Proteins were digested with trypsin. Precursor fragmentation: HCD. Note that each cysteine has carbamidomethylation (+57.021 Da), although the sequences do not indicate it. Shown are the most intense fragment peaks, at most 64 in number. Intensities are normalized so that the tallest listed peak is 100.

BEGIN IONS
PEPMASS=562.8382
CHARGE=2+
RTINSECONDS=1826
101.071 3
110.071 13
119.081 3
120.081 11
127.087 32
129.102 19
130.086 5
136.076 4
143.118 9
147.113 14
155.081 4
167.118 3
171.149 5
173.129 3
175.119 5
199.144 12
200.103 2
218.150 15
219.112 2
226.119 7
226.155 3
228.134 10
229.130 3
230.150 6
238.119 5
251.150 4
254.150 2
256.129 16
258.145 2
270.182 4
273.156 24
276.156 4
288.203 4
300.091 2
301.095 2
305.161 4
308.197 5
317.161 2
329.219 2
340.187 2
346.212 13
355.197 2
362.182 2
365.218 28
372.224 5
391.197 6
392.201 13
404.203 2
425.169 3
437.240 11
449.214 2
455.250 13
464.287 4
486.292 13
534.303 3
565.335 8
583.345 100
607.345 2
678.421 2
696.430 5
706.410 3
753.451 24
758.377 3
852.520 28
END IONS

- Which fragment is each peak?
  y5 (583.345), internal GLPP (365.218), y8 (852.520), b2 (273.156), y7 (753.451), y1-H2O (129.102), b2-NH3 (256.129), y1 (147.113), y4 (486.292), internal PPLE (437.240), y5-H2O (565.335), y6 (696.430), internal LPP (308.197), y1-NH3 (130.086), b3 (372.224), y2 (276.156), internal VGL (270.182), y2-H2O (258.145), b3-NH3 (355.197), internal PLE (340.187), y6-H2O (678.421)

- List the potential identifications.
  {"[Carbamyl]-TKVGLPPLEK": 0.98}